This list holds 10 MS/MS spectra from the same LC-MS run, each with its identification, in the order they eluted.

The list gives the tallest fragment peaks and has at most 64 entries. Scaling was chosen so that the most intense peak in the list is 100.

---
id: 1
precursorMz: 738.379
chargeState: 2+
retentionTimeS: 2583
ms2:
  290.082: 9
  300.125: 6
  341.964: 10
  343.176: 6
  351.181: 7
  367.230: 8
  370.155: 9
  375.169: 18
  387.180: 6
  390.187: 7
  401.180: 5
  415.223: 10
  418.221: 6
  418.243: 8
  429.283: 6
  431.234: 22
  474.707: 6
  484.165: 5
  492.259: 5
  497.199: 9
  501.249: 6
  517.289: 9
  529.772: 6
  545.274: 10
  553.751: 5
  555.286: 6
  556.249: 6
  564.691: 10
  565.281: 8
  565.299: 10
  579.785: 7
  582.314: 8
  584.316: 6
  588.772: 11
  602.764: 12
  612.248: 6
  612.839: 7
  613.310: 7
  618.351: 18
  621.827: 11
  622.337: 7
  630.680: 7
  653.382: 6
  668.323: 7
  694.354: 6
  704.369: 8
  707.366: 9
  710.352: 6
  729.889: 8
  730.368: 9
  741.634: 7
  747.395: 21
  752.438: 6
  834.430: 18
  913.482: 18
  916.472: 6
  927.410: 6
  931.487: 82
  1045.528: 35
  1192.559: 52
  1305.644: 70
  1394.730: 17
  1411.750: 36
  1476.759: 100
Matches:
* AVIM[Oxidation]NPSESLKDR (confidence 0.99)
Annotated peaks:
375.169 → internal IM[Oxidation]N
418.243 → y3
431.234 → b4
545.274 → b5
618.351 → y5
694.354 → y12-NH3²⁺
730.368 → y6-NH3
747.395 → y6
834.430 → y7
913.482 → y8-H2O
927.410 → b9-H2O
931.487 → y8
1045.528 → y9
1192.559 → y10
1305.644 → y11

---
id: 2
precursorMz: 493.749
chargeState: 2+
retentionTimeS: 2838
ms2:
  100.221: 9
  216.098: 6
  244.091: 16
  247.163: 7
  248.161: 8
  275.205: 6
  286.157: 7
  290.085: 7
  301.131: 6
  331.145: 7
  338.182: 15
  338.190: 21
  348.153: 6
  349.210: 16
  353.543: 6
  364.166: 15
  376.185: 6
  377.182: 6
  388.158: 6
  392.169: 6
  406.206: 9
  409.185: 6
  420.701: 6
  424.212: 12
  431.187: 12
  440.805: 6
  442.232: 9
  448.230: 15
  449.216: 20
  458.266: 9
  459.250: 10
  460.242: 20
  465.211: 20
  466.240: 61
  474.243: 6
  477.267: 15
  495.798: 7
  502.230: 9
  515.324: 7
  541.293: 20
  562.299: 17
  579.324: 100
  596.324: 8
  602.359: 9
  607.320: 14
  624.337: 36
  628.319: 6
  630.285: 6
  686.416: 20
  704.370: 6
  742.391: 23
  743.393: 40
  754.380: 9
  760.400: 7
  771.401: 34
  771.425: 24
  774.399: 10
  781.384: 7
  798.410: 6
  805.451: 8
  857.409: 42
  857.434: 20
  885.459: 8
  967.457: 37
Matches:
* TNFFQTTK (confidence 0.99)
Annotated peaks:
216.098 → b2
248.161 → y2
349.210 → y3
460.242 → y4-NH3
477.267 → y4
624.337 → y5
754.380 → y6-NH3
771.401 → y6
885.459 → y7

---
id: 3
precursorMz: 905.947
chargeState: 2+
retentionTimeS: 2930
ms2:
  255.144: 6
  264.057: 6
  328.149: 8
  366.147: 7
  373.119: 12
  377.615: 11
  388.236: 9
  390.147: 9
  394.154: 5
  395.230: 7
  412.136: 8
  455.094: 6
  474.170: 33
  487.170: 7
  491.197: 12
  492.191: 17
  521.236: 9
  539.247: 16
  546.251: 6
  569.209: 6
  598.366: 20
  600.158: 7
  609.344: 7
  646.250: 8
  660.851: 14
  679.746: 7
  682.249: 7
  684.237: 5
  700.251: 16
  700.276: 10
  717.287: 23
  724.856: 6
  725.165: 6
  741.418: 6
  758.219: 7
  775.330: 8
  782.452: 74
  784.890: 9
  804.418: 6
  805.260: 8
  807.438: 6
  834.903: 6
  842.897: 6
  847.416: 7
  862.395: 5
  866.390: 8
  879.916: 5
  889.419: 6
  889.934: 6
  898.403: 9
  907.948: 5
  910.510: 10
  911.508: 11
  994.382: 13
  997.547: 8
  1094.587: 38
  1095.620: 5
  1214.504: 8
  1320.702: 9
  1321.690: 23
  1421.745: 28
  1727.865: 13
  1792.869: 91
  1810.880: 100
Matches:
* QNM[Oxidation]TPEPSQPSPLVNR (confidence 0.99)
Annotated peaks:
328.149 → internal TPE
373.119 → b3-NH3
388.236 → y3
390.147 → b3
395.230 → internal PSPL
474.170 → b4-NH3
491.197 → b4
539.247 → internal PEPSQ
598.366 → y5
660.851 → y12²⁺
700.251 → b6-NH3
717.287 → b6
782.452 → y7
784.890 → y14²⁺
910.510 → y8
911.508 → y8 iso1
997.547 → y9
1094.587 → y10
1320.702 → y12
1421.745 → y13
1810.880 → precursor

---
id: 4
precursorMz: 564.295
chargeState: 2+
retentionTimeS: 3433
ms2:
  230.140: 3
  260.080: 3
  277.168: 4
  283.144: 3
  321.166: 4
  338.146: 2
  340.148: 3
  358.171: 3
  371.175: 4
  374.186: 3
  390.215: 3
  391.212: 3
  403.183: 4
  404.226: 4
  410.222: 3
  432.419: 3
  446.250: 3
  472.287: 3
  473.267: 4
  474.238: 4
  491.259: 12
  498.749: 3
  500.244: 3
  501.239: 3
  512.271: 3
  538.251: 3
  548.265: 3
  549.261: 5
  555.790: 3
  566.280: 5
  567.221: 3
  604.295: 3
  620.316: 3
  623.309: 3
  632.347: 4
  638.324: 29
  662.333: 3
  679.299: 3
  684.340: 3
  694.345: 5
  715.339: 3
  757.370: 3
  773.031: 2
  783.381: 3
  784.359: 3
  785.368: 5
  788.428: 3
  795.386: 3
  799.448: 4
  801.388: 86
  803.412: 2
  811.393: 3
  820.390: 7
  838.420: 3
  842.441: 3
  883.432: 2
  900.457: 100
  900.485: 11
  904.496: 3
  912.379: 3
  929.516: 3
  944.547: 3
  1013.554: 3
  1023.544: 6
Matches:
* NIVYFTTNR (confidence 0.99)
Annotated peaks:
390.215 → y3
474.238 → y4-NH3
491.259 → y4
555.790 → precursor-NH3²⁺
620.316 → b5-NH3
638.324 → y5
783.381 → y6-H2O
784.359 → y6-NH3
801.388 → y6
883.432 → y7-NH3
900.457 → y7
1013.554 → y8

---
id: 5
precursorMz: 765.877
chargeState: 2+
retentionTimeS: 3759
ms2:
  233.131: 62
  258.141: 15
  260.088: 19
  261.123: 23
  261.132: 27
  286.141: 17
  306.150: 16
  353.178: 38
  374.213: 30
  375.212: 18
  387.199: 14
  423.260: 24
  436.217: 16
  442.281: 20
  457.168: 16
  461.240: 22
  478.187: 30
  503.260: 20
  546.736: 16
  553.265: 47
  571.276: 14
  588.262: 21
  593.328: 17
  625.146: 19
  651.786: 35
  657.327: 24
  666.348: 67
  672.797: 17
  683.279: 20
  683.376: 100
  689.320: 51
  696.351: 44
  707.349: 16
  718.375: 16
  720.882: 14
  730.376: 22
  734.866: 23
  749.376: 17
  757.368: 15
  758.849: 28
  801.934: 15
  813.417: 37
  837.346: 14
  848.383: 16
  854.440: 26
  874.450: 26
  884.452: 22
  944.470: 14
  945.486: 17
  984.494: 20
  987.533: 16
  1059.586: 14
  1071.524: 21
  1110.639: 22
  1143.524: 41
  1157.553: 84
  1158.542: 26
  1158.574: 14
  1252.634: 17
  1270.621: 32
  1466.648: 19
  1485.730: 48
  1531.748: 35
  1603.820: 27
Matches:
* M[Oxidation]ILSSEGNPYYLK (confidence 0.99)
Annotated peaks:
233.131 → a2
261.123 → b2
374.213 → b3
423.260 → y3
461.240 → b4
666.348 → y5-NH3
683.376 → y5
757.368 → precursor-NH3²⁺
848.383 → b8
854.440 → y7
1157.553 → y10
1252.634 → y11-H2O
1270.621 → y11

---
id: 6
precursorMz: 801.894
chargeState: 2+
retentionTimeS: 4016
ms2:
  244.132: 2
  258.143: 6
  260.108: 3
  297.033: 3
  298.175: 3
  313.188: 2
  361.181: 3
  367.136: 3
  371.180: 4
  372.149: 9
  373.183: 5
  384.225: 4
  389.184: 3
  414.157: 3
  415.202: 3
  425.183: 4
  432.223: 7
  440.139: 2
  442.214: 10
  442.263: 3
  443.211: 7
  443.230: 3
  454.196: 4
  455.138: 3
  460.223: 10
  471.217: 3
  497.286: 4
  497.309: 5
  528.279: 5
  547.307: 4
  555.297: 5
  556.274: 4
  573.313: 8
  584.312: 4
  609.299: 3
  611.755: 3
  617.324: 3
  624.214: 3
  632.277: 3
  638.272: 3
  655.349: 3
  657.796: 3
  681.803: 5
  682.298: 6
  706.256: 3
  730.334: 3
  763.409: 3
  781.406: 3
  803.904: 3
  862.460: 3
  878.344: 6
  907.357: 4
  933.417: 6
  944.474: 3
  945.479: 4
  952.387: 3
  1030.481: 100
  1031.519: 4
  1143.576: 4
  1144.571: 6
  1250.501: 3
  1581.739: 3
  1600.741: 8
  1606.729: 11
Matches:
* SLGMAIPSNDEEAIR (confidence 0.90)
Annotated peaks:
258.143 → b3
260.108 → internal GMA
298.175 → internal IPS
371.180 → b4-H2O
389.184 → b4
442.214 → b5-H2O
443.211 → internal EEAI
460.223 → b5
555.297 → b6-H2O
573.313 → b6
617.324 → y5
933.417 → y8
1030.481 → y9
1143.576 → y10

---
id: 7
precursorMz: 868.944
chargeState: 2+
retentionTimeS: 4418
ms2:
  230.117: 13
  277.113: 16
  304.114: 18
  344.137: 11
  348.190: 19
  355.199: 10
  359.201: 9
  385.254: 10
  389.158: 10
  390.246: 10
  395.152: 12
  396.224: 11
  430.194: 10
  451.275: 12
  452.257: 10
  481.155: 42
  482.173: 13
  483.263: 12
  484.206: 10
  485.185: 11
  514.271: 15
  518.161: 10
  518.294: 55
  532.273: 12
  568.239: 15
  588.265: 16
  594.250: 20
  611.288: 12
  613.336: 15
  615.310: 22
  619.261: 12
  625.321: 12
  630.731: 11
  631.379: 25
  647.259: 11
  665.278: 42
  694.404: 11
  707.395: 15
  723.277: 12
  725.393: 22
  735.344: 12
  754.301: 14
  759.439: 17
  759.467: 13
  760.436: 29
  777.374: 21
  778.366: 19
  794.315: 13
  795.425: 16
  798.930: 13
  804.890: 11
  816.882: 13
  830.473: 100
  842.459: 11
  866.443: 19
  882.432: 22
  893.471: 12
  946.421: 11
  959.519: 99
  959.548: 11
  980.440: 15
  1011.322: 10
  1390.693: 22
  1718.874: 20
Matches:
* ALYSDDIEAQIQATAK (confidence 0.90)
Annotated peaks:
348.190 → b3
481.155 → internal YSDD
518.294 → y5
631.379 → y6
665.278 → b6
759.439 → y7
778.366 → b7
830.473 → y8
959.519 → y9

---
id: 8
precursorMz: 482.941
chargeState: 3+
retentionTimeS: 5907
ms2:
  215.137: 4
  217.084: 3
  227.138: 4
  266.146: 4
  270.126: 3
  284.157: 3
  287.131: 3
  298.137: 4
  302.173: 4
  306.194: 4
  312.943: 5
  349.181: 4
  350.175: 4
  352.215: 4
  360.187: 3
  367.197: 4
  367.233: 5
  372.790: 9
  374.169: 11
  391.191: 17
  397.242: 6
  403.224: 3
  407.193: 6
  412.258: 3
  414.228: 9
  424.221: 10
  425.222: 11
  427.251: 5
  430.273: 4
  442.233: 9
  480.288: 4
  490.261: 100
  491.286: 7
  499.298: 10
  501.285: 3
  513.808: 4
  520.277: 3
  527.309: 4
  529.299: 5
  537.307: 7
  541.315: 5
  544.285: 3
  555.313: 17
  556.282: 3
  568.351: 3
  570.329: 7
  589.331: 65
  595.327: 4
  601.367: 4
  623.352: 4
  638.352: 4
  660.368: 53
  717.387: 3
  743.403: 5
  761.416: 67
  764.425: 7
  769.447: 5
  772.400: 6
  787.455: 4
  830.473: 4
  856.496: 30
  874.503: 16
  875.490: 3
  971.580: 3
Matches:
* SALSTLLTAVVSER (confidence 0.90)
Annotated peaks:
215.137 → internal TL
217.084 → internal SE
287.131 → y2-NH3
302.173 → internal LST
374.169 → y3-NH3
391.191 → y3
442.233 → b5-H2O
490.261 → y4
555.313 → b6-H2O
589.331 → y5
660.368 → y6
743.403 → y7-H2O
761.416 → y7
769.447 → b8-H2O
787.455 → b8
856.496 → y8-H2O
874.503 → y8

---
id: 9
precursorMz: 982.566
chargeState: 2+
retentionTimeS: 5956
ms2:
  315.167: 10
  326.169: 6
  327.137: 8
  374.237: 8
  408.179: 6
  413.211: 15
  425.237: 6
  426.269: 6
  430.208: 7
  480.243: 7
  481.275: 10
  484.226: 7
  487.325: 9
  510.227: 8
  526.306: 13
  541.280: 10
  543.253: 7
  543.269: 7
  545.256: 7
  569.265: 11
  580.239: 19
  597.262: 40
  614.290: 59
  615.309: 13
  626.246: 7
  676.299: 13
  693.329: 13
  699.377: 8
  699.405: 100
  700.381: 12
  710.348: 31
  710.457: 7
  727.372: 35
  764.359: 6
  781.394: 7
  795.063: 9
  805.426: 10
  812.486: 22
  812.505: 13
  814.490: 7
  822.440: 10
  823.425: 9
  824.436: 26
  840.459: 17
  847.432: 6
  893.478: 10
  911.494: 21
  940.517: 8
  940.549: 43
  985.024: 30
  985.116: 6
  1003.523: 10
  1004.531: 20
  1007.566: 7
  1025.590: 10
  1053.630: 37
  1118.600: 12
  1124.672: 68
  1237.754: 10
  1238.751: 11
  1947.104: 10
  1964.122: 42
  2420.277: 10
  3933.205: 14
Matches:
* NSINNALLAIQLPDLVQK (confidence 0.99)
Annotated peaks:
315.167 → b3
326.169 → internal LPD
374.237 → y3
425.237 → internal PDLV
426.269 → internal LAIQ
487.325 → y4
543.253 → b5
597.262 → b6-NH3
614.290 → b6
699.377 → a7
699.405 → y6
710.348 → b7-NH3
727.372 → b7
812.486 → y7
822.440 → b8-H2O
823.425 → b8-NH3
840.459 → b8
893.478 → b9-H2O
911.494 → b9
940.549 → y8
1053.630 → y9
1124.672 → y10
1237.754 → y11
1238.751 → y11 iso1
1964.122 → precursor

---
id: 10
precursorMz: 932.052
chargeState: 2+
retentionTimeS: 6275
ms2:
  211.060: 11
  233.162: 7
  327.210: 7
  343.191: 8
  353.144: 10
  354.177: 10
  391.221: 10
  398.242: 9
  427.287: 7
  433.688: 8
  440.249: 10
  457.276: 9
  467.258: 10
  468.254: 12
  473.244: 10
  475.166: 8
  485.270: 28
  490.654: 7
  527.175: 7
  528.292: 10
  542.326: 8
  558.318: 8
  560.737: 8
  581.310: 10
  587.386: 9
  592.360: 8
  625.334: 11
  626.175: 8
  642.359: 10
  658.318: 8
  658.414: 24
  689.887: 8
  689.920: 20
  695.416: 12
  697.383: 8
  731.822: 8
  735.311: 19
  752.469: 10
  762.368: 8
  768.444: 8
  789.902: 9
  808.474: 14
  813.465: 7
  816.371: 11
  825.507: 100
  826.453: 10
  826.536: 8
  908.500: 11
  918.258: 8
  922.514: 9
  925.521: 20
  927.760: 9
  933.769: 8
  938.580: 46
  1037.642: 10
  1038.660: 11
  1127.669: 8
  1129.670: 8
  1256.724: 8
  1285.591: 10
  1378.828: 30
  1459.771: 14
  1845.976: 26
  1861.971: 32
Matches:
* VINASPIMVIPPLVLMR (confidence 0.90)
Annotated peaks:
398.242 → b4
457.276 → a5
467.258 → b5-H2O
468.254 → b5-NH3
485.270 → b5
689.920 → y12²⁺
695.416 → b7
808.474 → y7-NH3
825.507 → y7
826.453 → b8
908.500 → b9-NH3
925.521 → b9
938.580 → y8
1037.642 → y9
1378.828 → y12

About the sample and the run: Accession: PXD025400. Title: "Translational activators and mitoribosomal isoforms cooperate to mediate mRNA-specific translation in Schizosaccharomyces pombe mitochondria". This sample is of Schizosaccharomyces pombe 927 origin. Sample details: material: mitochondria; extract: anti-cMyc immunoprecipitate. The peptides come from proteins digested with trypsin. Run on timsTOF Pro.